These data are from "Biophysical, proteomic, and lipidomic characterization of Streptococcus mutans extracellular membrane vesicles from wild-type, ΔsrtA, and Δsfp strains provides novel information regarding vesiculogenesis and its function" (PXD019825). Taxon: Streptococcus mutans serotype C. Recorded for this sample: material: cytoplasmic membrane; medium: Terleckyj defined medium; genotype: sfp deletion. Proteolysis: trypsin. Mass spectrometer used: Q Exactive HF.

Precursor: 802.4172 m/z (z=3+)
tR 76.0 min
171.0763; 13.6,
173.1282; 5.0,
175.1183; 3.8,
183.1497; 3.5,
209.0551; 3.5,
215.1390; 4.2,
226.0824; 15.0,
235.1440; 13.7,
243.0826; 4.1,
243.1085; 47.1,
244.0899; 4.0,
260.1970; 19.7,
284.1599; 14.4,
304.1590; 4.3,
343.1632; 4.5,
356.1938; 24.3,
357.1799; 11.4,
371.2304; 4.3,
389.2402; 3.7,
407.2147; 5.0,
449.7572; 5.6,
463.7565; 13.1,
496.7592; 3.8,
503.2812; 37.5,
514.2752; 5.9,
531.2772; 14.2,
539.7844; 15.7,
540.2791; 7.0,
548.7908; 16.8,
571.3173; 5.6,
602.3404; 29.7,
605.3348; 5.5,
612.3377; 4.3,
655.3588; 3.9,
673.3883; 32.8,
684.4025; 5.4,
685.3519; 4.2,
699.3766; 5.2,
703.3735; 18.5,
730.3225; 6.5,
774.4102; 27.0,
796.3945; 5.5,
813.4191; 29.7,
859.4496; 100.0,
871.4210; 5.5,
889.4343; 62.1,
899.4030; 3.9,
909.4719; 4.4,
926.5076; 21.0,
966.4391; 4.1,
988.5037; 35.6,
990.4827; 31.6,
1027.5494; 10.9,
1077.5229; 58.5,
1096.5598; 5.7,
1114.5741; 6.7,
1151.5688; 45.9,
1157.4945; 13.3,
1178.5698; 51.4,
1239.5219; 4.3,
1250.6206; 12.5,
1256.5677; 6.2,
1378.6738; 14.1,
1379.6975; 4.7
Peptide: NQLKQSNITSLTSMGEAVNELK
Match confidence: 99%
Modifications: none
Calculated monoisotopic mass: 2404.2268 Da
Precursor mass error: +1.2 ppm
Intensity explained: 61%
From protein: Transporter substrate-binding domain-containing protein (IGS65_004040, A0AAX1K640)
Observed mass: 2404.230 Da
Order taken from the database: N1-Q2, K4-Q5, G15-E16, L21-K22
Peaks accounted for:
171.0763; 13.6 ?,
173.1282; 5.0 ?,
175.1183; 3.8 ?,
183.1497; 3.5 ?,
209.0551; 3.5 ?,
215.1390; 4.2 internal-IT,
226.0824; 15.0 b2-NH3,
235.1440; 13.7 ?,
243.0826; 4.1 ?,
243.1085; 47.1 b2,
244.0899; 4.0 internal-NE,
260.1970; 19.7 y2,
284.1599; 14.4 ?,
304.1590; 4.3 ?,
343.1632; 4.5 internal-VNE,
356.1938; 24.3 b3,
357.1799; 11.4 ?,
371.2304; 4.3 y3-H2O,
389.2402; 3.7 y3,
407.2147; 5.0 b7^2,
449.7572; 5.6 ?,
463.7565; 13.1 b8^2,
496.7592; 3.8 ?,
503.2812; 37.5 y4,
514.2752; 5.9 b9^2,
531.2772; 14.2 ?,
539.7844; 15.7 ?,
540.2791; 7.0 ?,
548.7908; 16.8 b10-H2O^2,
571.3173; 5.6 ?,
602.3404; 29.7 y5,
605.3348; 5.5 b11-H2O^2,
612.3377; 4.3 b5,
655.3588; 3.9 ?,
673.3883; 32.8 y6,
684.4025; 5.4 ?,
685.3519; 4.2 ?,
699.3766; 5.2 b6,
703.3735; 18.5 ?,
730.3225; 6.5 ?,
774.4102; 27.0 ?,
796.3945; 5.5 b7-NH3,
813.4191; 29.7 b7,
859.4496; 100.0 y8,
871.4210; 5.5 ?,
889.4343; 62.1 ?,
899.4030; 3.9 ?,
909.4719; 4.4 b8-NH3,
926.5076; 21.0 b8,
966.4391; 4.1 ?,
988.5037; 35.6 ?,
990.4827; 31.6 y9,
1027.5494; 10.9 b9,
1077.5229; 58.5 y10,
1096.5598; 5.7 b10-H2O,
1114.5741; 6.7 b10,
1151.5688; 45.9 ?,
1157.4945; 13.3 ?,
1178.5698; 51.4 y11,
1239.5219; 4.3 ?,
1250.6206; 12.5 ?,
1256.5677; 6.2 ?,
1378.6738; 14.1 y13,
1379.6975; 4.7 ?
Apparently also in the isolation window: SGNPSMGVGAGNGAVYVDATANLER/3 at m/z 803.05, with 175.1183 -> y1, 304.1590 -> y2, 703.3735 -> y6, 774.4102 -> y7, 889.4343 -> y8, 988.5037 -> y9, 1151.5688 -> y10, 1157.4945 -> b14, 1256.5677 -> b15